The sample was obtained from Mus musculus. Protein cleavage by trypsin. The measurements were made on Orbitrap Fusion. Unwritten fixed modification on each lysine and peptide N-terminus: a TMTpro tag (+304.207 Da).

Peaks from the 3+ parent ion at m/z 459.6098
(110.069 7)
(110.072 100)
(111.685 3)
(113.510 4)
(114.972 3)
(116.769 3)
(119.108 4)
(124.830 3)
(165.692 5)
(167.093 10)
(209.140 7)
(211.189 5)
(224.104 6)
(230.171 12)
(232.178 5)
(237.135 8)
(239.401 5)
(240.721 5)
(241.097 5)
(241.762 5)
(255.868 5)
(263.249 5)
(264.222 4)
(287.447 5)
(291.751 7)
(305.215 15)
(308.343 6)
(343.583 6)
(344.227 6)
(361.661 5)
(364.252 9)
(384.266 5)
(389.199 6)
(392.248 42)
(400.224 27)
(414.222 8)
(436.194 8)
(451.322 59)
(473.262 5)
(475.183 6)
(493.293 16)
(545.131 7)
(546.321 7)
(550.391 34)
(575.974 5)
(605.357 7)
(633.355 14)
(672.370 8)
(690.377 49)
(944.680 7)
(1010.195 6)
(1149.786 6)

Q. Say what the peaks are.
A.
- 110.072: immonium H
- 209.140: internal HV-28
- 237.135: internal HV
- 305.215: cleaved tag
- 344.227: y3^2
- 364.252: a1
- 392.248: b1
- 414.222: b6^2
- 436.194: internal PGSGH
- 451.322: y1
- 493.293: y7^2
- 546.321: b3
- 550.391: y2
- 605.357: a4
- 633.355: b4
- 672.370: b5-18
- 690.377: b5

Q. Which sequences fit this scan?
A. SPGSGHVK
Certainty: secure